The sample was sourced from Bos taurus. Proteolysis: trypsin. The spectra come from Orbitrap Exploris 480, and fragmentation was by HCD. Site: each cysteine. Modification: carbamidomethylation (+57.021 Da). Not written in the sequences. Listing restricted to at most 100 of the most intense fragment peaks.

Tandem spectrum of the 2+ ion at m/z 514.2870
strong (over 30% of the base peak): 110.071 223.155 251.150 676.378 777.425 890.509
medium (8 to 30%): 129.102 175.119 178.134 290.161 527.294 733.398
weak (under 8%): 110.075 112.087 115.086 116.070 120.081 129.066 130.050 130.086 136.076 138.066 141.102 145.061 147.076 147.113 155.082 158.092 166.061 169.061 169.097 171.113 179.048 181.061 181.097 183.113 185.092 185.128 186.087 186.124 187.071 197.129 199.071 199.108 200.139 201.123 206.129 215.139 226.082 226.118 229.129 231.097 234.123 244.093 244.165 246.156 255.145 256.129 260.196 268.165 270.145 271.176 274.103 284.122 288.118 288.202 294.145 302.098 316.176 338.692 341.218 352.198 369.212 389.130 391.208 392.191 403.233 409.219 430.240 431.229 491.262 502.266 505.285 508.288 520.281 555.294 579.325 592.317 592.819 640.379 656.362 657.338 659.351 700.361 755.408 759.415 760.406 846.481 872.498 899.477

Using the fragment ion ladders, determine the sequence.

A precursor at m/z 514.2870 with charge 2+ means a neutral mass of 1026.559 Da.

y ladder, read from the C-terminal end, beginning with water plus a proton (19.018):
y1 175.119: +156.101 = R
y2 246.156: +71.037 = A
y3 409.219: +163.063 = Y
y4 508.288: +99.069 = V
y5 579.325: +71.037 = A
y6 676.378: +97.053 = P
y7 777.425: +101.047 = T
y8 890.509: +113.084 = L/I
MH+ - last y ion: 137.06 = H

For the b series, read from the N-terminus and start from a proton (1.007):
b2 251.150: +250.143 = maybe H + L/I; order not shown
b3 352.198: +101.048 = T

The spectrum is assigned to HLTPAVYAR, calculated mass 1026.561 Da. Note that the steps do not separate L from I.

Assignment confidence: firm, 99%
Annotation: 110.071 immonium H, 777.425 y7, 251.150 b2, 223.155 a2, 676.378 y6, 890.509 y8, 175.119 y1, 352.198 b3, 759.415 y7-H2O, 136.076 immonium Y, 760.406 y7-NH3, 169.097 internal PA, 268.165 internal PAV, 392.191 y3-NH3, 659.351 y6-NH3, 505.285 parent-H2O(2+), 215.139 internal LT, 369.212 internal TPAV, 579.325 y5, 338.692 y6(2+), 270.145 internal TPA, 508.288 y4, 409.219 y3, 872.498 y8-H2O, 158.092 y1-NH3, 197.129 internal LT-H2O, 171.113 internal AV, 199.108 internal TP, 112.087 immonium R-NH3, 431.229 internal PAVY, 229.129 y2-NH3, 181.097 internal TP-H2O, 141.102 internal PA-CO, 502.266 internal PAVYA, 246.156 y2, 491.262 y4-NH3, 391.208 y3-H2O